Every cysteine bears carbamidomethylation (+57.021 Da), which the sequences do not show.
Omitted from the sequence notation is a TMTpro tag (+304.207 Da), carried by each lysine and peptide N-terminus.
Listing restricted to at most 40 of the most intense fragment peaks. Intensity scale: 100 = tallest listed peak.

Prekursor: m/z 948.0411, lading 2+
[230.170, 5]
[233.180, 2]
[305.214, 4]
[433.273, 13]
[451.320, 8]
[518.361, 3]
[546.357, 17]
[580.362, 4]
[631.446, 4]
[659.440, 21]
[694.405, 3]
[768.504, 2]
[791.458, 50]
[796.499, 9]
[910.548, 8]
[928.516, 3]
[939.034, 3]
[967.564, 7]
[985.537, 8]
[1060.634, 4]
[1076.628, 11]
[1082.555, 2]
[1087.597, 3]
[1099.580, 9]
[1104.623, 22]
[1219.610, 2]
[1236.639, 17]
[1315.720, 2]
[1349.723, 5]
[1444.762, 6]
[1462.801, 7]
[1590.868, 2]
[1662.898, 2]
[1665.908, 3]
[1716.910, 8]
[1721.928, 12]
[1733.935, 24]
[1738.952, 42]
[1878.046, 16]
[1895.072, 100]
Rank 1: QLIHNGHPNEK
ID confidence: very high, 99%
Could also be: none close
Modified residues: only the fixed ones
Calculated monoisotopic mass: 1894.0670 Da
Matched intensity: 75%
Cleavages seen: 10 of 10
Protein match: Spectrin beta chain (LOC103066834, A0A9F2N7W4)
Residues: 914-924
Fragment assignments: 305.21 -> whole tag, 433.27 -> b(1), 451.32 -> y(1), 518.36 -> a(2), 546.36 -> b(2), 580.36 -> y(2), 631.45 -> a(3), 659.44 -> b(3), 694.41 -> y(3), 768.50 -> a(4), 791.46 -> y(4), 796.50 -> b(4), 910.55 -> b(5), 928.52 -> y(5), 939.03 -> precursor-H2O(2+), 967.56 -> b(6), 985.54 -> y(6), 1076.63 -> a(7), 1082.56 -> y(7)-NH3, 1087.60 -> b(7)-NH3, 1099.58 -> y(7), 1104.62 -> b(7), 1219.61 -> y(8)-NH3, 1236.64 -> y(8), 1315.72 -> b(9), 1349.72 -> y(9), 1444.76 -> b(10), 1462.80 -> y(10), 1895.07 -> precursor

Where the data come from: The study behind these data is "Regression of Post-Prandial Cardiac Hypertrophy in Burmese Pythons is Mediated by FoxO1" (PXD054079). The analysed material came from Python bivittatus. Recorded for this sample: material: heart ventricle tissue; mixed: pooled feeding timepoints (TMT multiplex). Proteolysis was carried out with trypsin. Spectra from Q Exactive HF-X. Fragments with a clear isotope pattern were recalculated as singly charged ions.